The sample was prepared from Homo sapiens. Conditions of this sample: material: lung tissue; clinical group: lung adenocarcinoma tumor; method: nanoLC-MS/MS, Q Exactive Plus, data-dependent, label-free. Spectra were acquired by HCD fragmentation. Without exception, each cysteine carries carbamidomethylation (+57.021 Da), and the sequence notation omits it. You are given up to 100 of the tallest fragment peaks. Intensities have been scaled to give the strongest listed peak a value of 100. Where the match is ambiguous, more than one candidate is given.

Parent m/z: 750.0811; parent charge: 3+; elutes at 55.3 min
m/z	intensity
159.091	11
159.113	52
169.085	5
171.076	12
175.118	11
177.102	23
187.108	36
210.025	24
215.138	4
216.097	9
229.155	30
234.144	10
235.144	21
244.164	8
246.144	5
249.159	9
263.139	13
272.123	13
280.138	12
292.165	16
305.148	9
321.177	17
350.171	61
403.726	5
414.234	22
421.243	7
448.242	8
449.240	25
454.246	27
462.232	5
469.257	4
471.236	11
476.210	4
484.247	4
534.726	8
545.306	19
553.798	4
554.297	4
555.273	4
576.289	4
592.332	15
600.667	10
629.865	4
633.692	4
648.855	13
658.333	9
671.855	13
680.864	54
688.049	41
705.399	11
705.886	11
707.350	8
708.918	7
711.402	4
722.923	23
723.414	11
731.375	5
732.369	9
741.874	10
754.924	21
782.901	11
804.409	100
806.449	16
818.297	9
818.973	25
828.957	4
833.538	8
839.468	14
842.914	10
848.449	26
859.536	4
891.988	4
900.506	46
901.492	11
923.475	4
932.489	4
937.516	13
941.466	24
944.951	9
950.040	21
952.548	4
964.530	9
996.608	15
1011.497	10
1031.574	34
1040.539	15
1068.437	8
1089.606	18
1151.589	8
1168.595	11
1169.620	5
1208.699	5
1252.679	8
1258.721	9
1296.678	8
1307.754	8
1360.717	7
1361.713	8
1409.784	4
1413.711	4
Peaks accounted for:
ion	m/z
y2+ +SK	234.14
y3+ +S	321.18
y5++ +GI	246.14
y6+ +T	592.33
y7+ +D	707.35
y8+ +P	804.41
y9+ +H	941.47
y9++	471.24
y10+ +V	1040.54
y11+ +Q	1168.60
y12+ +K	1296.68
y12++	648.86
y13+ +L	1409.78
y13++	705.40
y14++ +V	754.92
y15++ +K	818.97
y16++ +Y	900.51
y17++ +V	950.04
y17+++	633.69
y18++ +Y	1031.57
y18+++	688.05
b2+ +SV	187.11
b3+ +Y	350.17
b4+ +V	449.24
b7+ +YKV	839.47
b8+ +L	952.55
b10+ +KQ	1208.70
b11+ +V	1307.75
b12++ +H	722.92
b14++ +PD	828.96
b17++ +TGI	964.53
y9-H2O++	462.23
y11-NH3+	1151.59
y11-NH3++	576.29
y16-NH3++	891.99
a2+	159.11
a4+	421.24
int(VY-CO)	235.14
int(VY)	263.14
int(YK)	292.17
int(YVYK)	554.30
Rank 1: SVYVYKVLKQVHPDTGISSK
Confidence: firm
Mods: none
Chemical formula: C103H166N26O30
Mass error: -2.2 ppm